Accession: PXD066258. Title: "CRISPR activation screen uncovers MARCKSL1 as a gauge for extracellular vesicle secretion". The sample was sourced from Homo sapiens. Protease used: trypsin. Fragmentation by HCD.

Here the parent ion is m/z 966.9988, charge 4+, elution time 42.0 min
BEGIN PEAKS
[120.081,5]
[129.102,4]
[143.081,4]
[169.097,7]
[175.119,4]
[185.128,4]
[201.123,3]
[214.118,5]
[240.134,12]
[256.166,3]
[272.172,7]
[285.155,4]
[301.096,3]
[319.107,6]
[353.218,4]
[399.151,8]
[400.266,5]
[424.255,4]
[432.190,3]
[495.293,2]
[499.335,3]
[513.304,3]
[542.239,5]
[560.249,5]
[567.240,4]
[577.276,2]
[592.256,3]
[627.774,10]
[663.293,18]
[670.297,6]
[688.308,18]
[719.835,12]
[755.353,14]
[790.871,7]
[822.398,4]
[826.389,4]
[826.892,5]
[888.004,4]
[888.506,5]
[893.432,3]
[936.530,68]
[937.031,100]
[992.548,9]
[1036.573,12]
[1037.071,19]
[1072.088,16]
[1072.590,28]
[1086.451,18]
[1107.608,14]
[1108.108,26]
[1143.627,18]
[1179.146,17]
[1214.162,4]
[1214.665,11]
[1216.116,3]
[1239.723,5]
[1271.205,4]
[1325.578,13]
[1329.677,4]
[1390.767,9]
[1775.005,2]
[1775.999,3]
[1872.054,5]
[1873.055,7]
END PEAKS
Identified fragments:
- 175.119: y1
- 272.172: y2
- 400.266: y3
- 499.335: y4
- 1239.723: y10
- 1775.005: y14
- 888.004: y14 2+
- 1872.054: y15
- 936.530: y15 2+
- 1036.573: y17 2+
- 1072.088: y18 2+
- 1107.608: y19 2+
- 1214.162: y22 2+
- 319.107: b3
- 432.190: b4
- 560.249: b6
- 688.308: b7
- 1086.451: b11
- 1325.578: b14
- 301.096: b3-H2O
- 542.239: b6-H2O
- 670.297: b7-H2O
- 214.118: int AAA
- 240.134: int PAA
- 256.166: int AAL
- 285.155: int AAAA
- 353.218: int PAAL
- 399.151: int PDGE
- 424.255: int PAALA
- 495.293: int PAALAA
- 567.240: int PDGEPA
- 120.081: imm(F)
- 888.506: y14 2+ isotope
- 937.031: y15 2+ isotope
- 1037.071: y17 2+ isotope
- 1072.590: y18 2+ isotope
- 1108.108: y19 2+ isotope
- 1214.665: y22 2+ isotope
- 1775.999: y14 isotope
- 1873.055: y15 isotope
Possible identities: {"C(+57.02)GTLGAQPDGEPAALAAAAAAEPPFYKDVWQVIVKPR": "high, 90%"}
Chemical formula: C175H270N46O51S
Calculated monoisotopic mass: 3863.9669 Da
Matched intensity: 73%
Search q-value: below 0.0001
Source protein: Insulin receptor substrate 4 (IRS4, O14654)
Location: 206-242
Taxon: Homo sapiens
Stretches of unproven order: C1-T3, G5-A6, P8-E11, P12-A14, A21-E22, P24-K27, D28-I33